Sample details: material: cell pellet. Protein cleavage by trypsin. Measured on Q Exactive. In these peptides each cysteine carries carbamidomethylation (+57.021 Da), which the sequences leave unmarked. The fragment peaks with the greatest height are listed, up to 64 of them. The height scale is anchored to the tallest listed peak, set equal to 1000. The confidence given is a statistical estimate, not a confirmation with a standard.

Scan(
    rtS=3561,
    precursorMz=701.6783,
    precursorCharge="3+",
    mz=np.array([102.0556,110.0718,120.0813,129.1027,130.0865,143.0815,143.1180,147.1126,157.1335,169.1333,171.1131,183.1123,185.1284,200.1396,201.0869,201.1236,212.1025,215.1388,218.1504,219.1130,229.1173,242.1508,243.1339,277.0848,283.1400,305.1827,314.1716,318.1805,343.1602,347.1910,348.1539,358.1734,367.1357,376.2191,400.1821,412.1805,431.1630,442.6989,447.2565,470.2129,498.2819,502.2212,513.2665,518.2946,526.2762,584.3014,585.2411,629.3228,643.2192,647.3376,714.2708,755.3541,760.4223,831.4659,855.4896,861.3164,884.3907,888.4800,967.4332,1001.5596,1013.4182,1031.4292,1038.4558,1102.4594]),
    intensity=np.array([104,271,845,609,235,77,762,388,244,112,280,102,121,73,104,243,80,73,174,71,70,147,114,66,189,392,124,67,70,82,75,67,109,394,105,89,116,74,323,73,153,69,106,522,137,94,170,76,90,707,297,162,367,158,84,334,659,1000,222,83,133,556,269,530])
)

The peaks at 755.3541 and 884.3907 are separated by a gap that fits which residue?
The distance between the peaks is 129.0366, which fits the residue mass of glutamate (E), 129.0426.

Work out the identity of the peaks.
[(102.06, "Imm-E"), (110.07, "Imm-H"), (120.08, "Imm-F"), (129.10, "y(1)-H2O+"), (130.09, "y(1)-NH3+"), (143.08, "int. AA"), (143.12, "a(2)+"), (147.11, "y(1)+"), (157.13, "int. AL-CO"), (171.11, "b(2)+"), (185.13, "int. AL"), (200.14, "y(2)-H2O+"), (201.09, "int. EA"), (201.12, "y(2)-NH3+"), (215.14, "int. IE-CO"), (218.15, "y(2)+"), (219.11, "int. FA"), (242.15, "int. ALG"), (243.13, "int. IE"), (277.08, "int. EM(ox)"), (305.18, "y(3)+"), (314.17, "int. AIE"), (318.18, "b(3)+"), (343.16, "int. EAAA"), (367.14, "int. HND"), (376.22, "y(4)+"), (442.70, "b(8)++"), (447.26, "y(5)+"), (470.21, "int. FAHN"), (498.28, "a(5)+"), (518.29, "y(6)+"), (526.28, "b(5)+"), (629.32, "y(7)-H2O+"), (647.34, "y(7)+"), (755.35, "b(7)+"), (760.42, "y(8)+"), (831.47, "y(9)+"), (884.39, "b(8)+"), (888.48, "y(10)+"), (967.43, "b(9)-CH4SO+"), (1001.56, "y(11)+"), (1013.42, "b(9)-H2O+"), (1031.43, "b(9)+"), (1102.46, "b(10)+")]

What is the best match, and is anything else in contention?
GIFAHNDEM(ox)ALGAIEAAASAK
Assignment confidence: very high, 99%

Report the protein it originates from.
D-ribose ABC transporter substrate-binding protein (FUT82_10675, A0AAE6M819, Treponema phagedenis), residues 212 to 232 (not unique: other genes encoding it, 1).

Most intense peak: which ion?
The identity of the m/z 888.4800 peak is y(10)+: the last 10 residues (GAIEAAASAK), charge 1+.